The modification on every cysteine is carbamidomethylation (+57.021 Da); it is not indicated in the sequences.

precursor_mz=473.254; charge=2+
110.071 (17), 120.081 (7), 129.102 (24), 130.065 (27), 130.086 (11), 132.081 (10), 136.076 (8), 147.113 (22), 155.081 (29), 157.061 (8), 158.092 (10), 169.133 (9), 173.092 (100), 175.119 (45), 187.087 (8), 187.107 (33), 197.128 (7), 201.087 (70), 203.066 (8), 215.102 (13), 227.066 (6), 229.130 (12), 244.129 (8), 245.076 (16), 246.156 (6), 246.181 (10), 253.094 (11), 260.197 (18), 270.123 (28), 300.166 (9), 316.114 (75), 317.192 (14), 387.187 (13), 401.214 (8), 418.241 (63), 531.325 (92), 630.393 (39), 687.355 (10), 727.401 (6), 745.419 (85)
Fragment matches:
y1-NH3: 158.092
a2: 173.092
y1: 175.119
int(DV-CO): 187.107
b2: 201.087
int(DV): 215.102
int(ED-H2O): 227.066
y2-NH3: 229.130
int(TAA): 244.129
int(ED): 245.076
y2: 246.156
y3-NH3: 300.166
b3: 316.114
y3: 317.192
y4-NH3: 401.214
y4: 418.241
y5: 531.325
y6: 630.393
y7: 745.419
Interpretation: AEDVITAAR
Est. probability: 99%
Mods: none | Monoisotopic mass: 944.4927 Da | Matched intensity: 71% | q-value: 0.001 | Residues the ladder does not order: A1-E2

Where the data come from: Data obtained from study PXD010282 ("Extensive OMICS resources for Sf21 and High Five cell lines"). Species in the dataset: Spodoptera frugiperda and Trichoplusia ni. Sample details: strain: Sf21; material: cells; extract: tryptic peptides, high pH reversed-phase prefractionated; method: MaxQuant Andromeda peak list, HCD FTMS. The digesting enzyme was trypsin. Charge deconvolution was applied to those fragments whose charge was readable.